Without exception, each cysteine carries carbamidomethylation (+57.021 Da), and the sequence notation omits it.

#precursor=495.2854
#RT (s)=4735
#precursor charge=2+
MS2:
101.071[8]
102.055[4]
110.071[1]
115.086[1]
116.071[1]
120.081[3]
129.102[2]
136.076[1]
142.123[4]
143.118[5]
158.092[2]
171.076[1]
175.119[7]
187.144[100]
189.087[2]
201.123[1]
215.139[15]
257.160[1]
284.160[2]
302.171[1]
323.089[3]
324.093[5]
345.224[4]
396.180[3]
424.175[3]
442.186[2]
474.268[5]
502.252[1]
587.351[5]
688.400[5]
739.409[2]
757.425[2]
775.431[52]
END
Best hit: TISTLEAVR
P(correct): 99%
Modifications: none; Elemental formula: C42H76N12O15; Monoisotopic mass: 988.5553 Da; Error: +0.9 ppm; Matched intensity: 82%; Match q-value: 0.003; Cleavage: one end was not made by the enzyme; Order taken from the database: T1-I2, A7-V8
Ion assignments: 102.055 is E immonium, 158.092 is y1-NH3, 171.076 is ST-H2O internal, 175.119 is y1, 187.144 is a2, 189.087 is ST internal, 201.123 is IS internal, 215.139 is b2, 257.160 is y2-NH3, 284.160 is b3-H2O, 302.171 is b3, 345.224 is y3, 474.268 is y4, 587.351 is y5, 688.400 is y6, 757.425 is y7-H2O, 775.431 is y7

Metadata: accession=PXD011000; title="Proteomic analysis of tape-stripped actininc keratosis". This one is from Homo sapiens. Conditions of this sample: material: skin stratum corneum (tape strip); clinical group: normal skin. Peptides were generated by digestion with trypsin. Instrument: Q Exactive, HCD.